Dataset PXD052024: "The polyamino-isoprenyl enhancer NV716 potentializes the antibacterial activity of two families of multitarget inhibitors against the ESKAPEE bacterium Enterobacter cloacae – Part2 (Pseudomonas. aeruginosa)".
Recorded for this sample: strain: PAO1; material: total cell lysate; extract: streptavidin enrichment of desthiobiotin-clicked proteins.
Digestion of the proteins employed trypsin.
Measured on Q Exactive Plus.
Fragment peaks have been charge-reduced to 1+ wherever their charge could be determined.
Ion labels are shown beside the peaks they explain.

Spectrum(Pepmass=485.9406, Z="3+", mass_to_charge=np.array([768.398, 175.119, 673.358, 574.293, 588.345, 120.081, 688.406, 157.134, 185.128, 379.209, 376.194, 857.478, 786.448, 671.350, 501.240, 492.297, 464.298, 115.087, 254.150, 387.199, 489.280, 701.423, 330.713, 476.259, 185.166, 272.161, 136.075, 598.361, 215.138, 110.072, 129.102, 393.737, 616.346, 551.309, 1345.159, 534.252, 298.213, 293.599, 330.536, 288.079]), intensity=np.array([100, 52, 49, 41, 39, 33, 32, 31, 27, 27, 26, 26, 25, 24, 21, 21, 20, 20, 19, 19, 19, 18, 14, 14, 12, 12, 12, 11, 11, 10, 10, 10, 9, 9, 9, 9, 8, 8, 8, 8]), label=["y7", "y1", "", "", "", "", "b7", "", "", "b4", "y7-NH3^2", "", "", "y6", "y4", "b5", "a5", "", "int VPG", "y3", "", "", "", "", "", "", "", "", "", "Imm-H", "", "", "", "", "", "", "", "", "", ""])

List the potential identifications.
  IGAHIPVPGINPDR	0.99

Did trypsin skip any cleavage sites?
Zero.

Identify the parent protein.
Protein translocase subunit SecY (secY, Q9HWF5), residues 34 to 47.

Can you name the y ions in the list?
y1, y3, y4, y6 and y7.

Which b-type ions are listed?
b4, b5 and b7.